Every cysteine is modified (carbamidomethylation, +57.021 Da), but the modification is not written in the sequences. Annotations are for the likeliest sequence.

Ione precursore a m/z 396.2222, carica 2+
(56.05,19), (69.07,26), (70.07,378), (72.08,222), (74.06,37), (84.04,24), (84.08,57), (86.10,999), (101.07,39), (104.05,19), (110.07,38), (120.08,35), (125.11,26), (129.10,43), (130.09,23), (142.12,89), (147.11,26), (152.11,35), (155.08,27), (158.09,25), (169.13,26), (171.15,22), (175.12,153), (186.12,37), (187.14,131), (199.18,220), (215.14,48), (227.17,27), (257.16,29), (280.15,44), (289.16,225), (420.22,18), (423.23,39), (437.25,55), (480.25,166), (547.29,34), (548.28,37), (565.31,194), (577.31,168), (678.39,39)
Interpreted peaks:
y1	175.12
y3	423.23
y4	480.25
y5	577.31
y5^2+	289.16
b2	215.14
y1-NH3	158.09
y5-H2O^2+	280.15
a2	187.14
internal-PG	155.08
imm P	70.07
imm T	74.06
imm L/I	86.10
imm F	120.08
Likeliest peptide: LTPGTFR (probable)
Modifications: none
Share of listed intensity explained: 63%
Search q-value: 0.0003
Observed mass: 790.430 Da

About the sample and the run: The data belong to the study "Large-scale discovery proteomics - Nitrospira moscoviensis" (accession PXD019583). Organism of origin: Nitrospira moscoviensis. The sample: run type: fraction series; strain: M-1; genome: NZ_CP011801.1; material: cells; medium: NOB mineral salts medium with nitrite; setting: membrane bioreactor, steady state; extract: soluble protein fraction, high pH reversed-phase fractionated; fraction: high pH fraction 4. Protein cleavage by trypsin. For these measurements the instrument was Q Exactive.